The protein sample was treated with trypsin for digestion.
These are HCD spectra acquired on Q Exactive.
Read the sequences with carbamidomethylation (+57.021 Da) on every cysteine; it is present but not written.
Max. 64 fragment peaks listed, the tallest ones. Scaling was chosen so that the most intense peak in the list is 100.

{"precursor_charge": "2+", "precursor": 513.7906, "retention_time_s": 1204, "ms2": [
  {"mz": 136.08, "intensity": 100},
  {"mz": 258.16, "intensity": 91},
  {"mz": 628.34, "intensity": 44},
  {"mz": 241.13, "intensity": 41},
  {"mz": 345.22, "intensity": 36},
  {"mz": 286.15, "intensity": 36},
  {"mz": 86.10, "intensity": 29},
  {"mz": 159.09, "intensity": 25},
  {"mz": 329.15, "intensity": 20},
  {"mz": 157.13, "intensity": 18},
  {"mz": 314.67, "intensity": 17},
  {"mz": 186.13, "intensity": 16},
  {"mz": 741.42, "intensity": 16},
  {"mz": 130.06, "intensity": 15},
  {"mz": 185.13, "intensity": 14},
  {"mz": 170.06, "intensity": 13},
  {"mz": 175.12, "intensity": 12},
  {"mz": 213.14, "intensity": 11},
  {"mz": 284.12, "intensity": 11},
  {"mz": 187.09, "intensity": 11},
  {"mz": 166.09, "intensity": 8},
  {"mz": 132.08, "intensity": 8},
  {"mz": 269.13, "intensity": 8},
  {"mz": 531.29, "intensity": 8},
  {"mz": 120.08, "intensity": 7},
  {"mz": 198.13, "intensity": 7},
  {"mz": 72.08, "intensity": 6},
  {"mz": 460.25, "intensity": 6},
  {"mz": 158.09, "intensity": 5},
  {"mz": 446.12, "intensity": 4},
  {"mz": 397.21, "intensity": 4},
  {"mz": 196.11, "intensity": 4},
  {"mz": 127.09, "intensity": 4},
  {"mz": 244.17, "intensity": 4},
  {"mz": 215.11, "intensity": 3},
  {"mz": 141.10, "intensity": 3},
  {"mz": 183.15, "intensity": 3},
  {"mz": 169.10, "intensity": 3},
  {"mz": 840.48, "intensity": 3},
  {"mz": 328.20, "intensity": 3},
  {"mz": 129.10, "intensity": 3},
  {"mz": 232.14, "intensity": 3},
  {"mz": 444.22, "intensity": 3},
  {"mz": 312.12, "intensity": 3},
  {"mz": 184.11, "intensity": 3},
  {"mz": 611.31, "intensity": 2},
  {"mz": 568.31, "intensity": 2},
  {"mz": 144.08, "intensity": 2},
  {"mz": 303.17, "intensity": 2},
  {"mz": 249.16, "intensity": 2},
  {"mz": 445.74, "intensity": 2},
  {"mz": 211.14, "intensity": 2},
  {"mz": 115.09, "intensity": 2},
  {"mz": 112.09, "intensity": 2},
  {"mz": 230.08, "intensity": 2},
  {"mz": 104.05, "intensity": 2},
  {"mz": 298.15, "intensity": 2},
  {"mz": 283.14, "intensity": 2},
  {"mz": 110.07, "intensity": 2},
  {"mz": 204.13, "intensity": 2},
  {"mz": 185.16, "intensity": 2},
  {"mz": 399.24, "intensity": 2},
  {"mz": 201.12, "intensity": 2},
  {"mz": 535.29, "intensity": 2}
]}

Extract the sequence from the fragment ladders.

With a charge of 2+, the precursor at m/z 513.7906 amounts to 1025.567 Da as a neutral molecule.

In the y series, reading runs from the C-terminus and begins at water plus a proton (19.018):
y1 175.12: +156.10 = R
y2 232.14: +57.02 = G
y3 345.22: +113.08 = L/I
y4 460.25: +115.03 = D
y5 531.29: +71.04 = A
y6 628.34: +97.05 = P
y7 741.42: +113.08 = L/I
y8 840.48: +99.06 = V
How far from the last y ion to MH+? 186.09 = W

From a start of one proton (1.007), the b ions read from the N-terminal end:
b2 286.15: +285.14 = a gap that fits E + R, or V + W (order open)
b3 399.24: +113.09 = L/I

The assignment is WVLPADLGR, and calculation gives its mass as 1025.566 Da. The ladders do not distinguish L from I.

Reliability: high
Fragment ions: 72.08 = imm. V | 86.10 = imm. L/I | 112.09 = imm. R-NH3 | 141.10 = internal PA-CO | 158.09 = y1-NH3 | 159.09 = imm. W | 169.10 = internal PA | 175.12 = y1 | 183.15 = internal LP-CO | 211.14 = internal LP | 215.11 = y2-NH3 | 232.14 = y2 | 258.16 = a2 | 284.12 = internal PAD | 286.15 = b2 | 314.67 = y6++ | 328.20 = y3-NH3 | 345.22 = y3 | 397.21 = internal LPAD | 399.24 = b3 | 460.25 = y4 | 531.29 = y5 | 611.31 = y6-NH3 | 628.34 = y6 | 741.42 = y7 | 840.48 = y8